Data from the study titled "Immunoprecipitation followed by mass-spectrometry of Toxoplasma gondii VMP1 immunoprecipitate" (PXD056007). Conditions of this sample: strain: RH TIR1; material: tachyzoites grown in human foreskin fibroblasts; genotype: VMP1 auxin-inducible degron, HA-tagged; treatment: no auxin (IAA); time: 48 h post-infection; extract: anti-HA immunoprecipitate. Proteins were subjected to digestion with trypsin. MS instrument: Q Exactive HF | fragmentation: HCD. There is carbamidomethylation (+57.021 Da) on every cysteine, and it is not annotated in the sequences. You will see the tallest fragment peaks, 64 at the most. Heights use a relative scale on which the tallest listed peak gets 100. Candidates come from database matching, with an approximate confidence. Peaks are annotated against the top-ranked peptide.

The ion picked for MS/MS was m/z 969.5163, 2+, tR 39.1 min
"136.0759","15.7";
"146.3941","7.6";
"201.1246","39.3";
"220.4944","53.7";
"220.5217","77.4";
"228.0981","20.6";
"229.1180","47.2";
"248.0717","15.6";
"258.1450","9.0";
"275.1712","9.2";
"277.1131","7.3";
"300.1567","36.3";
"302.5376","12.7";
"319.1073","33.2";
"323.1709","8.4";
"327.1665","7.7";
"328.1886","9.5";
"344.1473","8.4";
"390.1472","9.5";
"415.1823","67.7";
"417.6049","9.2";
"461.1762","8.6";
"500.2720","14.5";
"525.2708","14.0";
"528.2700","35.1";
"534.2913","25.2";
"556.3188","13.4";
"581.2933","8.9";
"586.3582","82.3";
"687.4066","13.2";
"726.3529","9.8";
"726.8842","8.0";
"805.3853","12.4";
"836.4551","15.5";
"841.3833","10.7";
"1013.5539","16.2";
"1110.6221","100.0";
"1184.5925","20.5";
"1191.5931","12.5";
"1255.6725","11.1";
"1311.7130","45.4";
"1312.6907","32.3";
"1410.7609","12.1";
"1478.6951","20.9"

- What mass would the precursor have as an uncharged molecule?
  Multiplying (m/z − 1.00728) by 2 gives a neutral mass of 1937.018 Da.

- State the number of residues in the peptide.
  Its length is 19 residues.

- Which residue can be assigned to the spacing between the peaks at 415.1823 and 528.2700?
  With a residue mass of 113.0841, leucine or isoleucine (L/I) matches the gap of 113.0877.

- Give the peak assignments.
  275.1712  y2 +QK
586.3582  y5 +PTI
687.4066  y6 +T
1013.5539  y9 +PQT
1110.6221  y10 +P
1311.7130  y13 +GGS
1410.7609  y14 +V
229.1180  b2 +DL
300.1567  b3 +A
415.1823  b4 +D
528.2700  b5 +L
258.1450  y2-17
201.1246  a2
500.2720  a5
323.1709  PPQ internal
327.1665  PQT internal
328.1886  DLV internal
525.2708  PPQTT internal

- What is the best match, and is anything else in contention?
  DLADLVGGSPPQTTPTIQK, probability 99%

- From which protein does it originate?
  non-specific serine/threonine protein kinase (BN1205_013410, A0A0F7UR53), residues 324 to 342.

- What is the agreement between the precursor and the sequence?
  The error is +3.9 ppm relative to the theoretical m/z of 969.5126.